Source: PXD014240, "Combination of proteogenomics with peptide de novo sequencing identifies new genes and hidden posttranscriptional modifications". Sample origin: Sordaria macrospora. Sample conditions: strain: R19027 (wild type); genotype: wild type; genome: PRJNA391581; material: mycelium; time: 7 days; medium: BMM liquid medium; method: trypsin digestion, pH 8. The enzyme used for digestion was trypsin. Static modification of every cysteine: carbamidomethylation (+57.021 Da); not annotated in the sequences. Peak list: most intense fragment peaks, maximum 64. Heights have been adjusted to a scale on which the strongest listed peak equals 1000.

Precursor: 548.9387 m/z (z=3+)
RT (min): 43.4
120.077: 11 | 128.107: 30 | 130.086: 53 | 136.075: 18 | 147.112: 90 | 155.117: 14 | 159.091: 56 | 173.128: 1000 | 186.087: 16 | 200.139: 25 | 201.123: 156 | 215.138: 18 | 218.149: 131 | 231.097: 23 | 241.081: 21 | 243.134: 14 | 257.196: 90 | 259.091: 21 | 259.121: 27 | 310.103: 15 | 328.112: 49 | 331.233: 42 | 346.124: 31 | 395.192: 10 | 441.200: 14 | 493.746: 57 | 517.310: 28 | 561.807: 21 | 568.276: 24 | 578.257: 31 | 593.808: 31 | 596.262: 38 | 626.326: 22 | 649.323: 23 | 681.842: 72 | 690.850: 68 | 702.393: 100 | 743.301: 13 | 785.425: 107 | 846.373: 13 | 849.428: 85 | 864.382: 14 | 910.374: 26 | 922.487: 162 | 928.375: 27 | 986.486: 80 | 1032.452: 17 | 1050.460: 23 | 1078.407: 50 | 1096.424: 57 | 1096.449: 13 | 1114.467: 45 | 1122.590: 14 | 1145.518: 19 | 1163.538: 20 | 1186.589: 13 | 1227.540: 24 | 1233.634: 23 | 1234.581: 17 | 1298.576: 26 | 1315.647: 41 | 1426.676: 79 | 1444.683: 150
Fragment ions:
147.112 y1
218.149 y2
331.233 y3
517.310 y4
702.393 y6
849.428 y7
986.486 y8
493.746 y8++
593.808 y10++
1315.647 y11
1444.683 y12
201.123 b2
130.086 y1-NH3
200.139 y2-H2O
785.425 y7-CH4SO
922.487 y8-CH4SO
561.807 y10-CH4SO++
649.323 y11-H2O++
1426.676 y12-H2O
441.200 b4-H2O
173.128 a2
186.087 int. GQ
215.138 int. LE-CO
231.097 int. EE-CO
241.081 int. EE-H2O
243.134 int. LE
259.091 int. EE
328.112 int. EES-H2O
346.124 int. EES
159.091 imm W
Peptide call: SLEESIHM(+15.99)GQWLAK
Assignment confidence: very high
Mods: oxidation on M8; Calculated mass: 1643.7977 Da; Error: -2.1 ppm; Bond coverage: 10 of 13; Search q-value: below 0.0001; Precursor neutral mass: 1643.794 Da; Order taken from the database: S1-L2, S5-I6, G9-Q10